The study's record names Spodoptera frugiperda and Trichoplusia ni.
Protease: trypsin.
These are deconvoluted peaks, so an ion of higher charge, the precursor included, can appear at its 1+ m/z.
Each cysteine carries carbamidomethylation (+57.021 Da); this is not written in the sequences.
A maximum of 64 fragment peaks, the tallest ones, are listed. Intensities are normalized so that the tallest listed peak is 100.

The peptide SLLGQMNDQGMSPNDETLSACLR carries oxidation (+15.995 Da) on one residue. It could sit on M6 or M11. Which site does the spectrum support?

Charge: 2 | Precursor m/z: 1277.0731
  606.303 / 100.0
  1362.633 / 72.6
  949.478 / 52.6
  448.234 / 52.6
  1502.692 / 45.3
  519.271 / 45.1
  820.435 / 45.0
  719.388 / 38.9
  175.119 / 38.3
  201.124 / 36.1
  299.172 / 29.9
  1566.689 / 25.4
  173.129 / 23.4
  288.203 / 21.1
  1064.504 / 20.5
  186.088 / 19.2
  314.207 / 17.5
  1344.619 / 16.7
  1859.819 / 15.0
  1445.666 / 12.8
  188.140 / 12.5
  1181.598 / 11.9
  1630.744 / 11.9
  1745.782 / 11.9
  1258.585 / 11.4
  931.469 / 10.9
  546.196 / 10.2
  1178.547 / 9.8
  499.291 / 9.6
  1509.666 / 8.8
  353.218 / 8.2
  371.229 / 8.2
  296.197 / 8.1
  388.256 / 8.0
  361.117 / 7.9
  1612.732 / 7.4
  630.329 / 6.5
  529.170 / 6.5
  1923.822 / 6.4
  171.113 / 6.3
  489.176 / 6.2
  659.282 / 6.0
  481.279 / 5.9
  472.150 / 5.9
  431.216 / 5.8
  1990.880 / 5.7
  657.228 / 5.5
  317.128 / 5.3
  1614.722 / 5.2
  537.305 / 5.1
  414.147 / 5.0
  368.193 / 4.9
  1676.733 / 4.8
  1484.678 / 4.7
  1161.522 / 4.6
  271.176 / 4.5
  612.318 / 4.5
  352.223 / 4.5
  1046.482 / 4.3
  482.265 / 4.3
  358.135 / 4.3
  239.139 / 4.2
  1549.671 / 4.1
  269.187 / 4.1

A modification at M11 accounts for b6 at 630.329, y13 at 1509.666 and y14 at 1566.689, whereas one at M6 does not. Answer: M11 (SLLGQMNDQGM[+15.9949]SPNDETLSACLR).

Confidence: high
Explained peaks: 171.113 [int(LG)], 173.129 [a2], 175.119 [y1], 186.088 [int(GQ)], 201.124 [b2], 271.176 [y2-NH3], 288.203 [y2], 296.197 [b3-H2O], 299.172 [int(LGQ)], 314.207 [b3], 317.128 [int(GQM)], 353.218 [b4-H2O], 358.135 [int(NDQ)], 361.117 [int(MND)], 371.229 [b4], 431.216 [int(ETLS)], 448.234 [y3], 481.279 [b5-H2O], 482.265 [b5-NH3], 489.176 [int(QMND)], 499.291 [b5], 519.271 [y4], 606.303 [y5], 612.318 [b6-H2O], 630.329 [b6], 719.388 [y6], 820.435 [y7], 931.469 [y8-H2O], 949.478 [y8], 1064.504 [y9], 1161.522 [y10-NH3], 1178.547 [y10], 1258.585 [y11-NH3], 1344.619 [y12-H2O], 1362.633 [y12], 1445.666 [y13-CH4SO], 1502.692 [y14-CH4SO], 1509.666 [y13], 1549.671 [y14-NH3], 1566.689 [y14], 1630.744 [y15-CH4SO], 1676.733 [y15-H2O], 1745.782 [y16-CH4SO], 1859.819 [y17-CH4SO], 1923.822 [y17]